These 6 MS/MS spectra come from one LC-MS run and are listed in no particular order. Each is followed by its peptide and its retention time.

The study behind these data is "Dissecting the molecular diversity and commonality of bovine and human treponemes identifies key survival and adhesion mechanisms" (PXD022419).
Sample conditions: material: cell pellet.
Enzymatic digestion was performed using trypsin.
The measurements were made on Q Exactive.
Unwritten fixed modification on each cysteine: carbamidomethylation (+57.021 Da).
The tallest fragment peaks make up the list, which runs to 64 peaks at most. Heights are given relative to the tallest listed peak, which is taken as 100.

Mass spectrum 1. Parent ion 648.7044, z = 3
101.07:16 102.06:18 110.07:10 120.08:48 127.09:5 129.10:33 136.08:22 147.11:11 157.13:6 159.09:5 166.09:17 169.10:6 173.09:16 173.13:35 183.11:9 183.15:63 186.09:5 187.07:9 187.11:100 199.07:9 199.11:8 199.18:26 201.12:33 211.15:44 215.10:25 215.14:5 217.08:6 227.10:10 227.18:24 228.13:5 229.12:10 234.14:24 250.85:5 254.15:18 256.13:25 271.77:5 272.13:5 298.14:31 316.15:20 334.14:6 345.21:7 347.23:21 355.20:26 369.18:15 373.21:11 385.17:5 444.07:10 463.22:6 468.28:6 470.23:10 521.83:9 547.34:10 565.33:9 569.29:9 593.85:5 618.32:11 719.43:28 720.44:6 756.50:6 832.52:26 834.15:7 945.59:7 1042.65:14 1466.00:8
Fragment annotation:
y1	147.11
y2	234.14
y3	347.23
y5	547.34
y7	719.43
y8	832.52
y9	945.59
y10	1042.65
y10^2	521.83
b2	215.10
b3	316.15
y1-H2O	129.10
b3-H2O	298.14
b4-H2O	369.18
b5-H2O	470.23
b6-H2O	569.29
a2	187.11
internal VTAT	373.21
imm E	102.06
Leading candidate: DVTATVESVPLITASILSK 99%
tR = 80.9 min

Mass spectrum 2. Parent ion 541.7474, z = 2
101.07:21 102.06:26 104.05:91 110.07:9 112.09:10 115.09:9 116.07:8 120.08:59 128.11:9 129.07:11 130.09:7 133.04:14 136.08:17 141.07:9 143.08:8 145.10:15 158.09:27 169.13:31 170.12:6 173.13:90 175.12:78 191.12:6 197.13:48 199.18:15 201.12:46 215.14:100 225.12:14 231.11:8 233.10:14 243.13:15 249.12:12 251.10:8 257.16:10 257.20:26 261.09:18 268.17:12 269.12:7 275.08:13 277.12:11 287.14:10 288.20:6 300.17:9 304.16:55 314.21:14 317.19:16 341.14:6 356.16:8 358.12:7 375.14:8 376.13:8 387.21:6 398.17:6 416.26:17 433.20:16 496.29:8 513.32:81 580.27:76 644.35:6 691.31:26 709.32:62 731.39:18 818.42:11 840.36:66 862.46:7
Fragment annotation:
y1	175.12
y2	304.16
y3	433.20
y4	580.27
y5	709.32
y6	840.36
b2	243.13
y1-NH3	158.09
y2-NH3	287.14
y5-H2O	691.31
b2-H2O	225.12
b3-H2O	356.16
a1	102.06
a2	215.14
internal ME-CO	233.10
internal EF-CO	249.12
internal ME	261.09
internal EF	277.12
imm M	104.05
imm R-NH3	112.09
imm F	120.08
Leading candidate: ELMEFEER 99%
tR = 42.9 min

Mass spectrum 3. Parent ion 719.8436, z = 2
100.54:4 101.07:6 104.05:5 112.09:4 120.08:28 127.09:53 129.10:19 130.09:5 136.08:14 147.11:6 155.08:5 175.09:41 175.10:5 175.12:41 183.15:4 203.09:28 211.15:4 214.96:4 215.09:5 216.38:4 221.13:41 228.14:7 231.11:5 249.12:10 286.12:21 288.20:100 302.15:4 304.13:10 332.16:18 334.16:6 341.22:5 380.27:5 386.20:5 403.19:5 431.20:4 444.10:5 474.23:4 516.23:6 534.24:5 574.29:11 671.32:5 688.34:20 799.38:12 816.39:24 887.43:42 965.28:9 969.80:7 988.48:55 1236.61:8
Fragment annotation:
y1	175.12
y2	288.20
y5	574.29
y6	688.34
y7	816.39
y8	887.43
y9	988.48
y11	1236.61
b2	203.09
b3	304.13
y3-NH3	386.20
y6-NH3	671.32
y7-NH3	799.38
b3-H2O	286.12
b5-H2O	534.24
a2	175.09
internal TF-CO	221.13
internal TF-H2O	231.11
internal TF	249.12
imm Q	101.07
imm M	104.05
imm R-NH3	112.09
imm F	120.08
Leading candidate: AMTFTAQNGNDIR 99%
tR = 36.7 min

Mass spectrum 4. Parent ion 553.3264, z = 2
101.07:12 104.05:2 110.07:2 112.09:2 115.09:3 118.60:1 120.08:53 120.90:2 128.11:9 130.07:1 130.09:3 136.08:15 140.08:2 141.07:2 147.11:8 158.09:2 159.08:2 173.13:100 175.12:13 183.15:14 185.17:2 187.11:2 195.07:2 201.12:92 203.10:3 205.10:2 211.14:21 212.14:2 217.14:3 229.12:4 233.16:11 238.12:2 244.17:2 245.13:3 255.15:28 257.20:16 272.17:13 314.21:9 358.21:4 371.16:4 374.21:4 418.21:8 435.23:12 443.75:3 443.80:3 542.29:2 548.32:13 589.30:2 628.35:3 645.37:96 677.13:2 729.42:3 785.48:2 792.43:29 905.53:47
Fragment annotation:
y1	175.12
y2	272.17
y3	435.23
y4	548.32
y5	645.37
y6	792.43
y7	905.53
b2	201.12
b3	314.21
y1-NH3	158.09
y2-NH3	255.15
y3-NH3	418.21
y5-NH3	628.35
a2	173.13
internal PL-CO	183.15
internal PL	211.14
internal FP-CO	217.14
internal FP	245.13
internal LFP	358.21
internal PLY	374.21
imm R-NH3	112.09
imm F	120.08
imm Y	136.08
Leading candidate: TVLFPLYPR 99%
tR = 60.7 min

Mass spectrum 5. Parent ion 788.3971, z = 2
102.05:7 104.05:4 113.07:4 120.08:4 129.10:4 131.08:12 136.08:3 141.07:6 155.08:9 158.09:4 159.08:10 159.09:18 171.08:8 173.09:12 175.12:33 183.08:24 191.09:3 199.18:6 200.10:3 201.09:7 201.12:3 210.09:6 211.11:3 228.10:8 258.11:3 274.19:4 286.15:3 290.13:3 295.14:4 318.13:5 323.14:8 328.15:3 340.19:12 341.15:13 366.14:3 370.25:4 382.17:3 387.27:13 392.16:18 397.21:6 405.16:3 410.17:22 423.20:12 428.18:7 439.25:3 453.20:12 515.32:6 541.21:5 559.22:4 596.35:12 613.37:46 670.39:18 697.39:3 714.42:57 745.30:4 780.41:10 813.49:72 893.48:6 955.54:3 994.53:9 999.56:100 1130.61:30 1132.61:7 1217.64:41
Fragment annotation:
y1	175.12
y2	274.19
y3	387.27
y5	613.37
y6	714.42
y7	813.49
y8	999.56
y9	1130.61
y10	1217.64
b2	201.09
b3	258.11
y1-NH3	158.09
y3-NH3	370.25
y5-NH3	596.35
y6-NH3	697.39
b2-H2O	183.08
b4-H2O	341.15
b5-H2O	428.18
b6-H2O	559.22
b7-H2O	745.30
a1	102.05
a2	173.09
internal GT-CO	131.08
internal GT-H2O	141.07
internal GT	159.08
internal VT	201.12
internal WV	286.15
internal MW-CO	290.13
internal MW	318.13
internal TPE	328.15
internal PEL	340.19
internal SMW	405.16
internal PELV	439.25
imm M	104.05
imm W	159.09
Leading candidate: EAGTSMWVTPELVR 99%
tR = 59.3 min

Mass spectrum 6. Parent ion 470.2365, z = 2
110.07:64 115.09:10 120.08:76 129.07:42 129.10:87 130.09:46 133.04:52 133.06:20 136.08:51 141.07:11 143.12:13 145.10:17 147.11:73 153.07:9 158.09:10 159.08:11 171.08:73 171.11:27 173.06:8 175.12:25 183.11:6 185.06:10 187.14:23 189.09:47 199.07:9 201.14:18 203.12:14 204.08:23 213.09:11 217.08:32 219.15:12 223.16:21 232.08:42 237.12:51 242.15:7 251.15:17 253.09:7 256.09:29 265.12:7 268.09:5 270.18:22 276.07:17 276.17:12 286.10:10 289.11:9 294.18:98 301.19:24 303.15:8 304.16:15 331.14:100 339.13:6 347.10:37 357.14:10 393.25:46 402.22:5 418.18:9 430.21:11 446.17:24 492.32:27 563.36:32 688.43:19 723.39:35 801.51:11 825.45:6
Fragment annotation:
y1	147.11
y2	294.18
y3	393.25
y4	492.32
y5	563.36
y6	723.39
b2	217.08
y1-H2O	129.10
y1-NH3	130.09
y2-H2O	276.17
b2-H2O	199.07
a2	189.09
internal AVV	270.18
internal CAV	331.14
internal DCA	347.10
internal CAVV	430.21
internal DCAV	446.17
imm F	120.08
imm C(cam)	133.04
Leading candidate: TDCAVVFK 99%
tR = 32.7 min